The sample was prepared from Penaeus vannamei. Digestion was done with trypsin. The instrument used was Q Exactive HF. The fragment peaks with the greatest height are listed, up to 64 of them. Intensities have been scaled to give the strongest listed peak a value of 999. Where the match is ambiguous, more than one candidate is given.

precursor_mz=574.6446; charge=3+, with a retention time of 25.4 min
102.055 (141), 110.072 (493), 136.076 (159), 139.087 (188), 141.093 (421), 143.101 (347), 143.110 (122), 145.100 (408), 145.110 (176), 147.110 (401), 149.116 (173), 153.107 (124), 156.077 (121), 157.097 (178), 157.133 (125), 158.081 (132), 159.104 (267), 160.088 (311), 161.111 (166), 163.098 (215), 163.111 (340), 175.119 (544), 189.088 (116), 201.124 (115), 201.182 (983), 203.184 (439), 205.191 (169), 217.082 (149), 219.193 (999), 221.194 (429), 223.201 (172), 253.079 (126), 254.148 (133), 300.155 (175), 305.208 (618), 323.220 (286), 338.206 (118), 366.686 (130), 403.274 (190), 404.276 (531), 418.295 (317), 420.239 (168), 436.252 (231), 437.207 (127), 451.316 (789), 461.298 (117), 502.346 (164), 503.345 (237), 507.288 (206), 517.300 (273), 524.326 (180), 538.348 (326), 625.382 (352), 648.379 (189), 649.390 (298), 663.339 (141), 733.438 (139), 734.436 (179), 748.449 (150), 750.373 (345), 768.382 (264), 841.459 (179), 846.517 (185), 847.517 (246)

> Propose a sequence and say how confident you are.
(itraq8)-MASSSISESSK(itraq8)
Confidence in the match: 99%

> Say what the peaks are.
102.055 is E immonium, 436.252 is b1+, 451.316 is y1+, 507.288 is b2+, 538.348 is y2+, 625.382 is y3+, 663.339 is b4-H2O+, 750.373 is b5-H2O+, 768.382 is b5+, 841.459 is y5+

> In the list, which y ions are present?
y1, y2, y3 and y5.